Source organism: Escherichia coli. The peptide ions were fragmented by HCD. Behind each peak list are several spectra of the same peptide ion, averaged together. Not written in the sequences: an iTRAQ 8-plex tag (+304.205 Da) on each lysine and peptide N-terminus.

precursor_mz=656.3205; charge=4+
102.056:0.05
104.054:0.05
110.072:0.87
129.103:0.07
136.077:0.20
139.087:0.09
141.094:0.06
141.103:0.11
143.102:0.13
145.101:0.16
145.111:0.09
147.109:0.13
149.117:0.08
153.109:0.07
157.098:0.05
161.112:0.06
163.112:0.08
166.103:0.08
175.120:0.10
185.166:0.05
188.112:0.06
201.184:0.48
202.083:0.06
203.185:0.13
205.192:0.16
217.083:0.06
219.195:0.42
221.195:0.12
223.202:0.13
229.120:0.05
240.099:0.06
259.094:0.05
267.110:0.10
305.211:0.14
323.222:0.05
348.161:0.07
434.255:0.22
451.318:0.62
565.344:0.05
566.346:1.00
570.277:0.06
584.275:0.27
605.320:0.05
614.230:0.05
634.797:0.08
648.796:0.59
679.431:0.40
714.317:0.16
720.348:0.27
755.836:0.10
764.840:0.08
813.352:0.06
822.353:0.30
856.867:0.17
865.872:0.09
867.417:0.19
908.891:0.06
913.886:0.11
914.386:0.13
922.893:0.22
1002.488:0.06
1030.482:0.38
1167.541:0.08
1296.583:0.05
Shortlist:
1. EGNDFYHEMTDSNVIDK (confidence 0.99)
Mods: only the fixed ones
Calculated monoisotopic mass: 2621.2529 Da
Protein's organism: Escherichia coli
Order taken from the database: G2-N3
Identified fragments:
  451.318 y1
  566.346 y2
  679.431 y3
  434.255 b1
  605.320 b3
  720.348 b4
  867.417 b5
  1030.482 b6
  1167.541 b7
  584.275 b7 2+
  1296.583 b8
  648.796 b8 2+
  714.317 b9 2+
  764.840 b10 2+
  822.353 b11 2+
  865.872 b12 2+
  922.893 b13 2+
  755.836 b10-H2O 2+
  813.352 b11-H2O 2+
  856.867 b12-H2O 2+
  913.886 b13-H2O 2+
  914.386 b13-NH3 2+
  1002.488 a6
  202.083 int. SN
  217.083 int. TD
  229.120 int. ID
  267.110 int. HE
  102.056 immonium E
  104.054 immonium M
  110.072 immonium H
  136.077 immonium Y
  305.211 intact tag